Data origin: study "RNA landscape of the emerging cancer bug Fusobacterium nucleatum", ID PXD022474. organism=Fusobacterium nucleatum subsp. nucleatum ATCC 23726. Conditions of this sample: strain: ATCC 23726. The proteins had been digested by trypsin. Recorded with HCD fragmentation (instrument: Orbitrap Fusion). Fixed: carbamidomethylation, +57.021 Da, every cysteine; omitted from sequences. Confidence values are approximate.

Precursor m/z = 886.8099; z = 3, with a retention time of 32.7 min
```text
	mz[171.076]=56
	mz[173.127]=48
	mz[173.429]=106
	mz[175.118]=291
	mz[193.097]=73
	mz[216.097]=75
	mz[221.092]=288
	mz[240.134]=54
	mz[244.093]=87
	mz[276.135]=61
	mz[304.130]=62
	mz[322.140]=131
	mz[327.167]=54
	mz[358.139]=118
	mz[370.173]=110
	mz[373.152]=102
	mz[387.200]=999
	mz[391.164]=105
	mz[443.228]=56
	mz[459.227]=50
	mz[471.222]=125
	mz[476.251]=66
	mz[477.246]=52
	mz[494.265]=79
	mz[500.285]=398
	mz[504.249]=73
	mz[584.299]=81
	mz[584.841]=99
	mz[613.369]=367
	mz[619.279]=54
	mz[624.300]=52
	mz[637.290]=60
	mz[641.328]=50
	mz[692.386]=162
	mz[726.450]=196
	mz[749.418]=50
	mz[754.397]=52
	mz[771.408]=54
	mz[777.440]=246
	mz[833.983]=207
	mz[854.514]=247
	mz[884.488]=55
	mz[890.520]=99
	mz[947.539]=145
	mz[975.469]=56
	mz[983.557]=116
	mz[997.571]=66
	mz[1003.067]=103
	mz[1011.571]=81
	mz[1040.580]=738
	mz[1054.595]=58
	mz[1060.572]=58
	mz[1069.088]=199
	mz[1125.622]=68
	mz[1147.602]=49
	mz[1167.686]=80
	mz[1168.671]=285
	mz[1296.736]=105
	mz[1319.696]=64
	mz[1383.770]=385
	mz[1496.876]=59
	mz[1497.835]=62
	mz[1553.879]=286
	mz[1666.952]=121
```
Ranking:
1. YGTSLDQNLLGISQKGEQIIIPDR - 0.99
Theoretical neutral mass: 2657.4024 Da; Precursor mass error: +2.0 ppm; Bond coverage: 20 of 23; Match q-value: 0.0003; Protein match: SH3b domain-containing protein (HMPREF0397_0745, D5RC10); Order taken from the database: Y1-G2, G11-I12, P22-D23
Peak identities:
175.118,y1 +R
387.200,y3 +PD
500.285,y4 +I
613.369,y5 +I
726.450,y6 +I
854.514,y7 +Q
983.557,y8 +E
1040.580,y9 +G
1168.671,y10 +K
584.841,y10++
1296.736,y11 +Q
1383.770,y12 +S
692.386,y12++
1553.879,y14 +GI
777.440,y14++
1666.952,y15 +L
833.983,y15++
890.520,y16++ +L
947.539,y17++ +N
1011.571,y18++ +Q
1069.088,y19++ +D
1125.622,y20++ +L
221.092,b2 +YG
322.140,b3 +T
637.290,b6 +SLD
370.173,y3-NH3
1003.067,y18-NH3++
1060.572,y19-NH3++
304.130,b3-H2O
391.164,b4-H2O
504.249,b5-H2O
619.279,b6-H2O
193.097,a2
216.097,internal-SQ
244.093,internal-DQ
358.139,internal-DQN
443.228,internal-QKGE
471.222,internal-LDQN